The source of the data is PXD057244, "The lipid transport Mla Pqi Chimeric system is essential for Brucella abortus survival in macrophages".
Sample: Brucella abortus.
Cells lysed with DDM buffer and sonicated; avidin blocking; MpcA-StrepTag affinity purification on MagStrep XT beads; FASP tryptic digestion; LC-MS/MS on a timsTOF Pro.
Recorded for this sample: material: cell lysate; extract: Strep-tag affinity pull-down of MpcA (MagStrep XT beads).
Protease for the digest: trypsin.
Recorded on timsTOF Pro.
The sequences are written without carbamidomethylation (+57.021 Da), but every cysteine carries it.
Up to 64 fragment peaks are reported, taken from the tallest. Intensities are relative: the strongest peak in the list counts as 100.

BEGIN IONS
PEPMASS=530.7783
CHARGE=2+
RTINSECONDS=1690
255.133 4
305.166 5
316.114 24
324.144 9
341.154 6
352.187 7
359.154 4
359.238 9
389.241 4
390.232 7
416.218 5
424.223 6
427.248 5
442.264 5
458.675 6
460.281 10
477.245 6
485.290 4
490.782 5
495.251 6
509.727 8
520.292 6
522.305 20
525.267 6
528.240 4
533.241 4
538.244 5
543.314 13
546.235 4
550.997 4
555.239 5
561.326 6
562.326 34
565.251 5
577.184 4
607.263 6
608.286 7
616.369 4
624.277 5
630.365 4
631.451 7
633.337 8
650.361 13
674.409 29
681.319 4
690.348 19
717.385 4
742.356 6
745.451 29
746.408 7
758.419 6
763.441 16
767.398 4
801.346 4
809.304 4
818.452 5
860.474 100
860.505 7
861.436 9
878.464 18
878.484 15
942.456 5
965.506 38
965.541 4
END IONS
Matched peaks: {"y3": 389.24, "y4": 460.28, "y5": 561.33, "y6": 674.41, "y7": 745.45, "y8": 860.47, "b3": 316.11, "y4-H2O": 442.26, "y5-H2O": 543.31, "b8-H2O": 767.40}
Assignment: AEDALTALEK - almost certain
Molecular formula: C45H77N11O18; Theoretical neutral mass: 1059.5448 Da; Explained intensity: 34%; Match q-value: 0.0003; Measured neutral mass: 1059.542 Da; Stretches of unproven order: A1-E2, L8-K10